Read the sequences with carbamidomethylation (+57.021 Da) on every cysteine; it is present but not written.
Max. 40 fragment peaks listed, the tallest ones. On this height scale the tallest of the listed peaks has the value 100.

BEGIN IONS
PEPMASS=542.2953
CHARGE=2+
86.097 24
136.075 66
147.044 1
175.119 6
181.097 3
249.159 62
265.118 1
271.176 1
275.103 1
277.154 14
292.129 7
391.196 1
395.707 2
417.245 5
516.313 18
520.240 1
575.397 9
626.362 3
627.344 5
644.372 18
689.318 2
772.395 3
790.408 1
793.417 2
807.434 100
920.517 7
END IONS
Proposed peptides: {"YIYQVELR": "99%"}
PTMs: none
Calculated mass: 1082.5760 Da
Error: +0.0 ppm
Explained intensity: 94%
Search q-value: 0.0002
From protein: PepSY domain-containing protein (ALP65_00372, A0A072ZPI8)
Precursor neutral mass: 1082.576 Da
Order taken from the database: E6-L7
Annotated peaks:
ion	m/z
immonium L/I	86.097
immonium Y	136.075
y1	175.119
a2	249.159
y2-NH3	271.176
b2	277.154
int. YQ	292.129
int. YQV	391.196
y6-NH3++	395.707
y3	417.245
y4	516.313
int. YQVE	520.240
y5-H2O	626.362
y5-NH3	627.344
y5	644.372
y6-NH3	790.408
y6	807.434
y7	920.517

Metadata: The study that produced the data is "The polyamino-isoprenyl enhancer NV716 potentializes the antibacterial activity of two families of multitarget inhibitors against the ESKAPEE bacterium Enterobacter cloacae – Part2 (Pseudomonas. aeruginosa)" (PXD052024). The origin of the sample is Pseudomonas aeruginosa BWHPSA046. Recorded for this sample: strain: PAO1; material: total cell lysate; extract: streptavidin enrichment of desthiobiotin-clicked proteins. The digestion used trypsin. Acquired on Q Exactive Plus. Fragments with a clear isotope pattern were recalculated as singly charged ions.